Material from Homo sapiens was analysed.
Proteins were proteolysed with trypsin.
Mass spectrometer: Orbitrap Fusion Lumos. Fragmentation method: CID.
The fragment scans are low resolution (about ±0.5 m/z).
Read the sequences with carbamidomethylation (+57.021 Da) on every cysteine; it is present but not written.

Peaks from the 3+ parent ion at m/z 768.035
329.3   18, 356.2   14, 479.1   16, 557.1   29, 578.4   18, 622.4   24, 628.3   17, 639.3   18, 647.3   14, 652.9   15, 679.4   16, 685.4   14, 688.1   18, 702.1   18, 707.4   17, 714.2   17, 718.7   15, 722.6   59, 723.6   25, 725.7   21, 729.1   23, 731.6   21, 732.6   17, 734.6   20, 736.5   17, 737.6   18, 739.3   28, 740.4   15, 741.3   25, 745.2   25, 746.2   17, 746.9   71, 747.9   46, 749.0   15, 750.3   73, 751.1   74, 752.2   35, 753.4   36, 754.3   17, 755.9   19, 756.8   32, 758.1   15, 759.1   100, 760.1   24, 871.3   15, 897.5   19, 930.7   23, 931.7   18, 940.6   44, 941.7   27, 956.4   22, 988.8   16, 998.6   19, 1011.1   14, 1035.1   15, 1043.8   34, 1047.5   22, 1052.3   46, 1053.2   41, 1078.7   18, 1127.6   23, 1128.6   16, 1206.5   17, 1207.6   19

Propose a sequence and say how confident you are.
AKQDM[Oxidation]ACLLKEYQEVMNSK (0.99)

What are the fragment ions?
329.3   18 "n/a", 356.2   14 "n/a", 479.1   16 "y4", 557.1   29 "n/a", 578.4   18 "y5", 622.4   24 "n/a", 628.3   17 "y10²⁺", 639.3   18 "n/a", 647.3   14 "n/a", 652.9   15 "b11²⁺", 679.4   16 "n/a", 685.4   14 "n/a", 688.1   18 "n/a", 702.1   18 "n/a", 707.4   17 "y6", 714.2   17 "n/a", 718.7   15 "n/a", 722.6   59 "n/a", 723.6   25 "n/a", 725.7   21 "n/a", 729.1   23 "n/a", 731.6   21 "n/a", 732.6   17 "n/a", 734.6   20 "b12²⁺", 736.5   17 "n/a", 737.6   18 "n/a", 739.3   28 "n/a", 740.4   15 "n/a", 741.3   25 "y12²⁺", 745.2   25 "n/a", 746.2   17 "n/a", 746.9   71 "n/a", 747.9   46 "n/a", 749.0   15 "n/a", 750.3   73 "n/a", 751.1   74 "n/a", 752.2   35 "n/a", 753.4   36 "n/a", 754.3   17 "n/a", 755.9   19 "n/a", 756.8   32 "n/a", 758.1   15 "n/a", 759.1   100 "n/a", 760.1   24 "n/a", 871.3   15 "n/a", 897.5   19 "n/a", 930.7   23 "y15²⁺", 931.7   18 "n/a", 940.6   44 "n/a", 941.7   27 "n/a", 956.4   22 "n/a", 988.8   16 "n/a", 998.6   19 "y8", 1011.1   14 "n/a", 1035.1   15 "b17²⁺", 1043.8   34 "n/a", 1047.5   22 "b9", 1052.3   46 "y17²⁺", 1053.2   41 "n/a", 1078.7   18 "b18²⁺", 1127.6   23 "y9", 1128.6   16 "y9 M+1", 1206.5   17 "n/a", 1207.6   19 "n/a"

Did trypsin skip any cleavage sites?
2; cleavage was missed after K2 and K10.

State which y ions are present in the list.
y4, y5, y6, y8, y9, y10, y12, y15 and y17.

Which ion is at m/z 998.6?
Ion y8 is the peak at m/z 998.6: the last 8 residues (YQEVMNSK), charge 1+.